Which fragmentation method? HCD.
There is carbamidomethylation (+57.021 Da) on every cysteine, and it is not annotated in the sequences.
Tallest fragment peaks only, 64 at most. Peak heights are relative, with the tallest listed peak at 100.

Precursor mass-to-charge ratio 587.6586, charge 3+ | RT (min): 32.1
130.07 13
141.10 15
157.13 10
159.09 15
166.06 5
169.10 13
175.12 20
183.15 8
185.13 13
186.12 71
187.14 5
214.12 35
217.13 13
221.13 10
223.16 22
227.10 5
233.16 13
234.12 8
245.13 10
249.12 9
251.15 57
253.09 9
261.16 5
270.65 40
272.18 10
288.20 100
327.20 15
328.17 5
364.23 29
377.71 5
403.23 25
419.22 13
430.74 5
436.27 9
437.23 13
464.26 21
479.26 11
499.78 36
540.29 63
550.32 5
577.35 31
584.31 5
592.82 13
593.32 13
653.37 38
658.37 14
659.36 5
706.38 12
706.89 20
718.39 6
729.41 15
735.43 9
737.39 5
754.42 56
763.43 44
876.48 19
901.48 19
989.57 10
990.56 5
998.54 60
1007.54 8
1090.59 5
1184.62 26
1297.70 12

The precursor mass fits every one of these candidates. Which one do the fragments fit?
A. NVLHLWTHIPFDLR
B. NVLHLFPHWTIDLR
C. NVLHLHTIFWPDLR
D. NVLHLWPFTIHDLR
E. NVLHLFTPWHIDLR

D = NVLHLWPFTIHDLR.

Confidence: 99%
Interpreted peaks:
ion	m/z
W immonium	159.09
y1	175.12
a2	186.12
b2	214.12
int. PF-28	217.13
int. FT-28	221.13
int. LH-28	223.16
int. PF	245.13
int. FT	249.12
int. LH	251.15
int. HD	253.09
y4^2	270.65
y2	288.20
int. LHL	364.23
y6^2	377.71
y3	403.23
b7^2	430.74
a4	436.27
int. HLW	437.23
b4	464.26
int. IHDL	479.26
y8^2	499.78
y4	540.29
int. LHLW	550.32
b5	577.35
y9-17^2	584.31
y9^2	592.82
y9^2 13C	593.32
y5	653.37
a6	735.43
b12^2	737.39
y6	754.42
b6	763.43
y7	901.48
y8	998.54
b8	1007.54
b9-18	1090.59
y9	1184.62
y10	1297.70